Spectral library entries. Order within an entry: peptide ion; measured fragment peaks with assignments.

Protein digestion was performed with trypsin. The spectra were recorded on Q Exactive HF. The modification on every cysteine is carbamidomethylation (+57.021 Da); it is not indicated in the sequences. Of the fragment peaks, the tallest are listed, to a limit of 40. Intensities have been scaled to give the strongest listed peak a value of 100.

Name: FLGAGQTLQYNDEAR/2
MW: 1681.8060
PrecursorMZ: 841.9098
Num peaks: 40
120.081 100 immonium F
129.066 12 int. GA
136.076 18 immonium Y
158.092 7 y1-17
171.113 9 int. LG
175.119 28 y1
186.087 26 int. GQ
197.129 6
203.115 11
212.103 6
233.164 79 a2
242.150 9 int. LQ
246.156 38 y2
261.159 35 b2
269.124 9 int. GQT-18
287.136 7 int. GQT
314.146 7 int. GAGQ
318.181 51 b3
361.224 7
375.198 41 y3
382.208 7
490.226 10 y4
529.280 6
587.245 7 y5-17
604.267 21 y5
755.417 7
767.330 46 y6
877.376 8 y7-18
878.365 20 y7-17
895.389 37 y7
1008.474 38 y8
1109.523 41 y9
1134.545 6
1220.554 6 y10-17
1237.568 6 y10
1294.607 27 y11
1365.622 6
1366.631 7
1405.635 7 y13-17
1422.659 27 y13
Match probability: 0.99

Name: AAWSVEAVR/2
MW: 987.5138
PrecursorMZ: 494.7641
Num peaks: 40
120.081 9
129.102 6
130.065 18
130.086 3
132.081 16
136.064 3
136.076 13
143.082 6 b2
143.117 4
158.092 5 y1-17
159.092 100 immonium W
160.076 3
170.060 9
175.119 22 y1
187.086 10
187.107 5 int. SV
201.123 3
204.135 4
218.630 3
224.103 4
230.128 3 int. AW-28
256.108 3
257.091 6
257.160 5 y2-17
258.124 3 int. AW
274.187 4 y2
278.113 3
281.125 3
316.150 3 int. SVE
328.161 3
328.200 4 y3-17
345.223 17 y3
387.188 5 int. SVEA
456.261 3 y4-18
474.266 21 y4
476.240 4
573.335 21 y5
642.356 3 y6-18
660.368 57 y6
846.442 12 y7
Match probability: 0.99